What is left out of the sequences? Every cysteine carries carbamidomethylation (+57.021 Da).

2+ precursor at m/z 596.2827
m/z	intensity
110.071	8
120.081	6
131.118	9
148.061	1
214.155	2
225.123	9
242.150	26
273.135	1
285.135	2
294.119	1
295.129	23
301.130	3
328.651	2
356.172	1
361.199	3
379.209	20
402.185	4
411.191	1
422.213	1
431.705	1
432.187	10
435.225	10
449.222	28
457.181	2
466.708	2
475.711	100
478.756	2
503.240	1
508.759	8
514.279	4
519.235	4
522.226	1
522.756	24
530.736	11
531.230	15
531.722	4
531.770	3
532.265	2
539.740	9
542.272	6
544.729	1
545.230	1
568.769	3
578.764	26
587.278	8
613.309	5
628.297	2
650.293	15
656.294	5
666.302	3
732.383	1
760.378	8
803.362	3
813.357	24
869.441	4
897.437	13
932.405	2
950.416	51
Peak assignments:
* 475.711 = y7 2+
* 950.416 = y7
* 449.222 = b7 2+
* 242.150 = b2
* 813.357 = y6
* 522.756 = b8 2+
* 295.129 = y2
* 379.209 = b3
* 650.293 = y5
* 531.230 = y8-NH3 2+
* 897.437 = b7
* 530.736 = y8-H2O 2+
* 432.187 = y3
* 539.740 = y8 2+
* 225.123 = b2-NH3
* 587.278 = p-H2O 2+
* 110.071 = immonium H
* 760.378 = b6
* 542.272 = b4
* 120.081 = immonium F
* 613.309 = b5
* 514.279 = a4
* 519.235 = int. HYAF
* 869.441 = a7
* 301.130 = int. HY
* 361.199 = b3-H2O
* 285.135 = int. FH
* 466.708 = y7-H2O 2+
* 214.155 = a2
* 932.405 = y7-H2O
* 148.061 = y1
* 356.172 = int. AFH
* 273.135 = int. HY-CO
* 732.383 = a6
* 503.240 = int. AFHF
First choice: LQHYAFHFE
How sure: 99%
Alternatives: none
Cleavages seen: 8 of 8 | Precursor neutral mass: 1190.551 Da

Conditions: Recorded for this sample: run type: standard. The method of fragmentation was HCD. The sample consists of synthetic peptides.